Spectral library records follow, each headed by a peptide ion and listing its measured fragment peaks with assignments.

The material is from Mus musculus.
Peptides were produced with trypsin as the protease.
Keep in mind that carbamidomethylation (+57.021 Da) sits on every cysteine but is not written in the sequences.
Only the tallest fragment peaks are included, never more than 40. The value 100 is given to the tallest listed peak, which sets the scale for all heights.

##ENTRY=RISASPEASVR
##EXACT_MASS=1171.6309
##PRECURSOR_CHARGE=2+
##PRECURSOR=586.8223
Ion m/z      Abund        annotation
--------------------------------------
578.308      100          p-NH3^2
175.119      62           y1
288.202      52
465.737      52
833.408      43
930.471      35
903.449      26           y9
456.728      24
741.388      23           b7
432.256      21           y4
776.396      19
577.817      19           p-H2O^2
601.306      18
158.092      18           y1-NH3
129.102      18
675.340      17
1016.538     16           y10
970.529      16           a10
947.506      15
604.304      14
522.777      13
157.108      13           y1-H2O
515.293      13           b5
571.820      13
998.533      13           b10
672.348      12
569.304      12
147.113      11
244.165      11
849.448      11
899.462      11           b9
155.081      11
112.087      10           imm. R-NH3
850.463      9
1113.599     9
946.496      8
643.269      8
110.072      8
576.775      7
272.169      7
$$$$
ID confidence: confident, 99%